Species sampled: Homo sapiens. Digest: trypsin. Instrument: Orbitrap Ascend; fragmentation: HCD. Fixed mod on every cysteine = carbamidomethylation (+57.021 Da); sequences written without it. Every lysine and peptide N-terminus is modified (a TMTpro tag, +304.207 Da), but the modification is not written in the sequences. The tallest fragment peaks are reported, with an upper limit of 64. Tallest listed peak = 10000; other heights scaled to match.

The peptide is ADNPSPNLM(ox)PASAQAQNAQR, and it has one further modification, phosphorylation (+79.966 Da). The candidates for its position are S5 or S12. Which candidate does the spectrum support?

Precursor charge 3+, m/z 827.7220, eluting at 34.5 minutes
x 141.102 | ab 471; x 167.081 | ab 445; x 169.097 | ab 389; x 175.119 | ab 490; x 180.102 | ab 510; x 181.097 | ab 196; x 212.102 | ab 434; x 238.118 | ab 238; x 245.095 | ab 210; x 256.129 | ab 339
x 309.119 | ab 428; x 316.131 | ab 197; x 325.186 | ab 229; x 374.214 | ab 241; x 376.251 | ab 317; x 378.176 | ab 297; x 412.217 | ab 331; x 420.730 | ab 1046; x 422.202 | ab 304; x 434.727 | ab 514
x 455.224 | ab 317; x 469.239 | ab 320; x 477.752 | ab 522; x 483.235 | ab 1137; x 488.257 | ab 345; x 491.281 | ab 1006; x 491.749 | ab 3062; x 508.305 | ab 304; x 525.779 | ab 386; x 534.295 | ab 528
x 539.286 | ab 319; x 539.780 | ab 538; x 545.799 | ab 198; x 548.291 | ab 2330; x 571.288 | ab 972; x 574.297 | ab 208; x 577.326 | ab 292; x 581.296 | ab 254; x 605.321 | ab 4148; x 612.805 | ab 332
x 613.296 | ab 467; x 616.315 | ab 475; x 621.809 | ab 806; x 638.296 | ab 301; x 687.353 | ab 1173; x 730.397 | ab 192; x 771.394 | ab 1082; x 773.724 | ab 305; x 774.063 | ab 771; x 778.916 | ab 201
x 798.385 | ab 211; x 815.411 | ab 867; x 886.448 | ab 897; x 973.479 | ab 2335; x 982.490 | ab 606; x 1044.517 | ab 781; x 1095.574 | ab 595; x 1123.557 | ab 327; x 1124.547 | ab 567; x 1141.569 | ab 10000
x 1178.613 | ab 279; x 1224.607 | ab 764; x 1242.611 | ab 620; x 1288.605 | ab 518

ADNPS(ph)PNLM(ox)PASAQAQNAQR, modified at S5. y11 2+ at 571.288, y9 at 973.479 and y11 at 1141.569 can be matched with the modification on S5, but not with it on S12.

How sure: 99%
Interpreted peaks:
175.12 → y1
374.21 → y3
488.26 → y4
616.32 → y5
687.35 → y6
815.41 → y7
886.45 → y8
973.48 → y9
1044.52 → y10
1141.57 → y11
571.29 → y11 2+
1288.61 → y12
376.25 → b1
491.28 → b2
605.32 → b3
798.39 → y7-NH3
1123.56 → y11-H2O
1124.55 → y11-NH3
1224.61 → y12-CH4SO
771.39 → b5-H3PO4
982.49 → b7-H3PO4
1095.57 → b8-H3PO4
1242.61 → b9-H3PO4
577.33 → a3
141.10 → int. PA-CO
169.10 → int. PA
212.10 → int. NP
238.12 → int. PAS-H2O
245.10 → int. M(ox)P
256.13 → int. PAS
316.13 → int. M(ox)PA
325.19 → int. PNL
455.22 → int. PASAQ